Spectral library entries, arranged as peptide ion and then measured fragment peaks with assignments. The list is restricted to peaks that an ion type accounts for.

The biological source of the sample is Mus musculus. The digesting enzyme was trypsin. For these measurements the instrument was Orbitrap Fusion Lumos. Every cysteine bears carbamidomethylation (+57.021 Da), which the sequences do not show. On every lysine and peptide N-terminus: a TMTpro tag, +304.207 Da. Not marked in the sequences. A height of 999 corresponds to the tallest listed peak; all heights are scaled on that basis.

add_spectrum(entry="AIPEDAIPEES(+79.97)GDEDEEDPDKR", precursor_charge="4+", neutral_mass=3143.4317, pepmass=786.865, peak_list={175.119: (34, "y1"), 199.107: (107, "internal PE-28"), 227.102: (121, "internal PE"), 342.129: (358, "internal PED"), 348.256: (28, "a1"), 356.145: (48, "internal PEE"), 376.251: (301, "b1"), 413.166: (63, "internal PEDA"), 461.341: (68, "a2"), 489.335: (999, "b2"), 586.388: (17, "b3"), 607.420: (517, "y2"), 695.192: (20, "internal PEES(+79.97)GD"), 715.430: (63, "b4"), 802.474: (36, "y4-17"), 819.500: (616, "y4"), 830.458: (469, "b5"), 873.499: (28, "a6"), 901.494: (554, "b6"), 934.527: (53, "y5"), 986.583: (29, "a7"), 1014.578: (161, "b7"), 1063.570: (40, "y6"), 1174.602: (23, "y7-18"), 1192.612: (113, "y7"), 1307.640: (72, "y8"), 1418.671: (33, "y9-18"), 1436.682: (95, "y9"), 1551.708: (29, "y10"), 1608.729: (104, "y11"), 1677.751: (136, "y12-98"), 1806.794: (195, "y13-98"), 1935.836: (111, "y14-98"), 2032.889: (593, "y15-98"), 2130.866: (109, "y15")})
Probability correct: 0.99